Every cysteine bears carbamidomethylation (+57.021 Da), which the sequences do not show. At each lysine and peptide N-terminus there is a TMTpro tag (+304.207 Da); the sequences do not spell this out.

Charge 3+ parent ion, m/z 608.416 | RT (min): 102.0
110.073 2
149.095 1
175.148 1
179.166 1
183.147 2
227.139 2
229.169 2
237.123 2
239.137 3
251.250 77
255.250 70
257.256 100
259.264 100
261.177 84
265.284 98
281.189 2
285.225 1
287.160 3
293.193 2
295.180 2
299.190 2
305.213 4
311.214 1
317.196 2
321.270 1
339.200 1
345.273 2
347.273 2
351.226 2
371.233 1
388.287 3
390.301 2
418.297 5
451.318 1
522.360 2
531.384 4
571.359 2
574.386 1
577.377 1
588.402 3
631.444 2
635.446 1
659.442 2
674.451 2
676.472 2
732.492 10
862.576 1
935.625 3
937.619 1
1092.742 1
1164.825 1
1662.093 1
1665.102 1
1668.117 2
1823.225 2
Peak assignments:
mz,ion
451.318,y(1)
522.360,y(2)
635.446,y(3)
732.492,y(4)
418.297,b(1)
531.384,b(2)
588.402,b(3)
659.442,b(4)
574.386,y(5)-NH3^2+
390.301,a(1)
631.444,a(4)
1823.225,precursor
305.213,intact tag
Peptide matches: {"LLGAKPLAK": 0.90}
Chemical formula: C67[13C]21H154N14[15N]6O19
Calculated mass: 1822.2226 Da
Share of listed intensity explained: 6%
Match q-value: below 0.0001
Residues whose order the peaks leave open: none

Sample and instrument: The sample was obtained from Cricetulus griseus. Sample conditions: run type: fraction series; strain: CHO-K1 GS; material: cells; extract: tryptic peptides, high pH reversed-phase fraction; fraction: fraction 4. Proteolysis: trypsin. The data come from timsTOF Pro.